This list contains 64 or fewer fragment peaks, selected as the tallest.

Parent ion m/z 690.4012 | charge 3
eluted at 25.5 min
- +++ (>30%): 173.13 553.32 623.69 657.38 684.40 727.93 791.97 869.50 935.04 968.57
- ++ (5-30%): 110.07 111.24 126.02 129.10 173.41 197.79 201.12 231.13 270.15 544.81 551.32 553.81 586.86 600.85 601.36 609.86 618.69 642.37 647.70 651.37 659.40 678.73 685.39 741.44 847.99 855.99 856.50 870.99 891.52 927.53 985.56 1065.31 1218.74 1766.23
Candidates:
- VTSAQKHVLHVQLNRPNK (confidence 99%)
Modifications: none; Chemical formula: C90H153N31O25; Monoisotopic mass: 2068.1654 Da; Mass error: +7.9 ppm; Bond coverage: 13 of 17; From protein: Delta(3,5)-Delta(2,4)-dienoyl-CoA isomerase, mitochondrial (ECH1, Q13011); Position in protein: 60-77; Organism: Homo sapiens; Neutral mass: 2068.182 Da; Residues whose order the peaks leave open: L13-R15, P16-K18
Ions assigned: 741.44: y6; 869.50: y7; 968.57: y8; 553.32: y9 2+; 609.86: y10 2+; 659.40: y11 2+; 727.93: y12 2+; 791.97: y13 2+; 855.99: y14 2+; 891.52: y15 2+; 935.04: y16 2+; 623.69: y16 3+; 985.56: y17 2+; 657.38: y17 3+; 201.12: b2; 551.32: b10 2+; 600.85: b11 2+; 856.50: b15 2+; 129.10: y1-H2O; 544.81: y9-NH3 2+; 270.15: b3-H2O; 847.99: b15-NH3 2+; 173.13: a2; 684.40: p-H2O 3+; 110.07: H immonium; 601.36: b11 2+ iso1

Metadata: The sample was taken from Homo sapiens. Proteins were digested with trypsin. Acquired with HCD fragmentation.